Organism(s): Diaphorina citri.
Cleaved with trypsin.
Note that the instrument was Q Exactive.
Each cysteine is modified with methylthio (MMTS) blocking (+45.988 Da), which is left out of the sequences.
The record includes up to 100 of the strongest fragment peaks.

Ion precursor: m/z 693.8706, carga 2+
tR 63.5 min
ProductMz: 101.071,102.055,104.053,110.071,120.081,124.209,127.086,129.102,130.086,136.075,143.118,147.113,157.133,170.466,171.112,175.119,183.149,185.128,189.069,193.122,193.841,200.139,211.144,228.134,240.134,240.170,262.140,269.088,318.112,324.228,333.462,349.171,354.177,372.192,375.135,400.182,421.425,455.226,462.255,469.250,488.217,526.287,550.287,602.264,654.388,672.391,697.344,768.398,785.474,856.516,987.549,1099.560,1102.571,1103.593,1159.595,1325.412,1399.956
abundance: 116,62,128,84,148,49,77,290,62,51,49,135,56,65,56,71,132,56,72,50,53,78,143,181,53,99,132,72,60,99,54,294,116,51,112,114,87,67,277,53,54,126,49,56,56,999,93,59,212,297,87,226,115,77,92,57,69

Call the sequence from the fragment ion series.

Precursor neutral mass is 1385.727 Da (m/z 693.8706, charge state 2+).

From a start of water plus a proton (19.018), the y ions read from the C-terminal end:
y1 147.113: +128.095 = K
y2 262.140: +115.027 = D
y3 349.171: +87.031 = S
y4 462.255: +113.084 = L/I
y6 672.391: +210.136 = a gap, perhaps L/I + P
y7 785.474: +113.083 = L/I
y8 856.516: +71.042 = A
y9 987.549: +131.033 = M
y10 1102.571: +115.022 = D
y11 1159.595: +57.024 = G
Last y ion to MH+: 227.14 = a gap, perhaps A + R, or L/I + N, or Q + V

b series, N-terminal residue first, counted from a proton (1.007):
b 228.134: +227.127 = a gap, perhaps A + R, or L/I + N, or Q + V
b 400.182: +172.048 = a gap, perhaps D + G
b 602.264: +202.082 = a gap, perhaps A + M, or T + T

So far the sequence reads (227.127 Da)GDMAL(210.136 Da)LSDK, with masses in place of the unread parts. Each L may be isoleucine.

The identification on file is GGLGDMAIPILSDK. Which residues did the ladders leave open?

227.127: GGL, 227.127 by calculation
210.136: PI, 210.137 by calculation
The peptide's calculated mass is 1385.722 Da.

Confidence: 99%
Peaks accounted for: {"imm M": 104.053, "y1-H2O": 129.102, "y1-NH3": 130.086, "int GL-CO": 143.118, "y1": 147.113, "int AI-CO": 157.133, "int GL": 171.112, "int IP-CO": 183.149, "int AI": 185.128, "a3": 200.139, "int IP": 211.144, "b3": 228.134, "y2": 262.140, "int DMA": 318.112, "int IPI": 324.228, "y3": 349.171, "int GDMA": 375.135, "b5": 400.182, "y4": 462.255, "int PILSD": 526.287, "b7": 602.264, "y6-H2O": 654.388, "y6": 672.391, "y7": 785.474, "y8": 856.516, "y9": 987.549, "y10": 1102.571, "y11": 1159.595}